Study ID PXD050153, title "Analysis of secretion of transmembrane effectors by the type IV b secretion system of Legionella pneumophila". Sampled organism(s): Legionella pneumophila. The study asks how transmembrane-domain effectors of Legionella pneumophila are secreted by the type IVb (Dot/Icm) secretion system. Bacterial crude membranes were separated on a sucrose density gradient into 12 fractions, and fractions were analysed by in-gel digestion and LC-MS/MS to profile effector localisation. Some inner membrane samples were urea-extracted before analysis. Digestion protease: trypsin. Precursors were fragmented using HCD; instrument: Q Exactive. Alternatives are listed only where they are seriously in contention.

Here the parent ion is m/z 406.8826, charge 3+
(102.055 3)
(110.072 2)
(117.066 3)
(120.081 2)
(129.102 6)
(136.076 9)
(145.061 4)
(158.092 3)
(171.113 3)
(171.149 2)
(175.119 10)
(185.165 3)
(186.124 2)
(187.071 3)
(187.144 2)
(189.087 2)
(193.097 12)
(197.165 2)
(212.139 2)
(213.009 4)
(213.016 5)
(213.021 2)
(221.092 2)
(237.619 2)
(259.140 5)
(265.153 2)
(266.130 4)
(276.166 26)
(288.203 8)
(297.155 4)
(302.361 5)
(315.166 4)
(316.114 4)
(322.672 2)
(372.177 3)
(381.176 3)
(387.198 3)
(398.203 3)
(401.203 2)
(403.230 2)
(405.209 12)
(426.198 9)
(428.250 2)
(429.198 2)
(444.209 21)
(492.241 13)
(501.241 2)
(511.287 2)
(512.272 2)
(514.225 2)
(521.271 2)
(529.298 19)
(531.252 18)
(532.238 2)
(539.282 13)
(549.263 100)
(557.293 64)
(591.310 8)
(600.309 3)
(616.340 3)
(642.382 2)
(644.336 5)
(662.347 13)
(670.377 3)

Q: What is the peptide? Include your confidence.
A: KGEEILGSETR
Estimated confidence: confident

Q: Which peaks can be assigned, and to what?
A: 175.119 y1, 276.166 y2, 405.209 y3, 492.241 y4, 549.263 y5, 662.347 y6, 186.124 b2, 315.166 b3, 444.209 b4, 557.293 b5, 670.377 b6, 158.092 y1-NH3, 259.140 y2-NH3, 387.198 y3-H2O, 237.619 y4-H2O++, 531.252 y5-H2O, 532.238 y5-NH3, 266.130 y5-H2O++, 644.336 y6-H2O, 322.672 y6-H2O++, 297.155 b3-H2O, 426.198 b4-H2O, 539.282 b5-H2O, 529.298 a5, 642.382 a6, 401.203 precursor-NH3+++, 117.066 internal-GS-CO, 145.061 internal-GS, 171.113 internal-LG, 187.071 internal-GE, 316.114 internal-GEE, 372.177 internal-EEI, 429.198 internal-GEEI, 102.055 E immonium

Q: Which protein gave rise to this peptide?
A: Protein RecA (recA, Q05358), residues 233 to 243.

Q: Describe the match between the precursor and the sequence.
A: m/z (calc) = 406.8823; error = +0.6 ppm.